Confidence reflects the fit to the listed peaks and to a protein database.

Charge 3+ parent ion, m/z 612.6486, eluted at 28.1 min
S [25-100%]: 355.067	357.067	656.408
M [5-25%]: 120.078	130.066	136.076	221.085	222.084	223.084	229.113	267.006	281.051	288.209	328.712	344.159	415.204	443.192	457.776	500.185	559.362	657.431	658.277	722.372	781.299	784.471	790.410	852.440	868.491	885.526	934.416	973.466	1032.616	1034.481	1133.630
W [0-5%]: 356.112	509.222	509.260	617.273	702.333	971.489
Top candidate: ESMLQNTFTQPSALIR
Match probability: 0.90
Other possibilities: none found
Chemical formula: C79H130N22O26S; Backbone bonds with an ion: 6 of 15; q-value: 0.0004; Measured neutral mass: 1834.924 Da; Stretches of unproven order: E1-N6, T7-F8, S12-L14, I15-R16
What each peak is: 288.209 -> y2+ +IR | 559.362 -> y5+ +SAL | 656.408 -> y6+ +P | 328.712 -> y6++ | 784.471 -> y7+ +Q | 885.526 -> y8+ +T | 1133.630 -> y10+ +TF | 868.491 -> y8-NH3+ | 443.192 -> b4-H2O+ | 934.416 -> b8-NH3+ | 1034.481 -> b9-H2O+ | 344.159 -> int QNT | 120.078 -> immonium F

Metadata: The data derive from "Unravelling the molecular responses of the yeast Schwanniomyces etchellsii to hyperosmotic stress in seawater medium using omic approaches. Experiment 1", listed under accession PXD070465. Experimental condition: organism: Schwanniomyces etchellsii; strain: CECT 11406; material: yeast cells. Digestion was done with trypsin. The experiment used TripleTOF 6600+ as its mass spectrometer.